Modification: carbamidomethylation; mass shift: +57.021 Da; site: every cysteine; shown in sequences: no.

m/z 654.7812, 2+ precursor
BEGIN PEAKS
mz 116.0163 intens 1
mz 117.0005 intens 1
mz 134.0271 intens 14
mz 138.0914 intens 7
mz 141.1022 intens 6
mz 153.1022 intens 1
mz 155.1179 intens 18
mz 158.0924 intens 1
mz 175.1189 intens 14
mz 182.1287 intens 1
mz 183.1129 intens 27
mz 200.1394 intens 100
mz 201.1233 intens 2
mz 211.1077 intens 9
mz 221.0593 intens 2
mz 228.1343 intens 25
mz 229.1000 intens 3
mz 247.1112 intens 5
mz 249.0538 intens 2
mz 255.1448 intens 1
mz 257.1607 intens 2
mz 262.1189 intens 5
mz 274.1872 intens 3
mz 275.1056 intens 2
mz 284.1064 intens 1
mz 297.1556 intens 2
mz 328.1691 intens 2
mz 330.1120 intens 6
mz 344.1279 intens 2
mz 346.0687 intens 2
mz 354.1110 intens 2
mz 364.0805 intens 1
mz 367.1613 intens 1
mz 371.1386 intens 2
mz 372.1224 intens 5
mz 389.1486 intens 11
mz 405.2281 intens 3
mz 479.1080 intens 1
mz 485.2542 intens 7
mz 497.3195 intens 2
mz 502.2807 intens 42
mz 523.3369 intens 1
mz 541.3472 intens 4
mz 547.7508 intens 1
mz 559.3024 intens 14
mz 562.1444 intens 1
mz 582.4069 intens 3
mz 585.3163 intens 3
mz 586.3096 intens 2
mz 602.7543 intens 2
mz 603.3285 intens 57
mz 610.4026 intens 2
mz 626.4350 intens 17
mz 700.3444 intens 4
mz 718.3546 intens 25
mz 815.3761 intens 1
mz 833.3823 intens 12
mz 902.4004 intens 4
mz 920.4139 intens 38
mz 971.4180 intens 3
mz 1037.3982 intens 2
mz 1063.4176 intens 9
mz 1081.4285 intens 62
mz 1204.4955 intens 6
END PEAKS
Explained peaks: 158.0924: y(1)-NH3; 175.1189: y(1); 201.1233: a(2); 211.1077: b(2)-H2O; 229.1000: internal-PM; 257.1607: y(2)-NH3; 274.1872: y(2); 328.1691: internal-PMV; 371.1386: b(3)-H2O; 372.1224: b(3)-NH3; 389.1486: b(3); 405.2281: y(3); 485.2542: y(4)-NH3; 502.2807: y(4); 585.3163: y(5)-H2O; 603.3285: y(5); 700.3444: y(6)-H2O; 718.3546: y(6); 815.3761: y(7)-H2O; 833.3823: y(7); 902.4004: y(8)-H2O; 920.4139: y(8); 1063.4176: y(9)-NH3
First choice: N[+0.9840]LCSDDTPMVR (high)
Elemental formula: C51H85N15O21S2
Calculated mass: 1307.5486 Da
Share of listed intensity explained: 42%
Cleavages seen: 8 of 10
Source protein: Serine/threonine-protein phosphatase 2A 65 kDa regulatory subunit A alpha isoform (PPP2R1A, P30153)
Protein positions: 172-182
Species: Homo sapiens

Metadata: Species of origin: Homo sapiens. Cleavage enzyme: trypsin. Precursor fragmentation: HCD.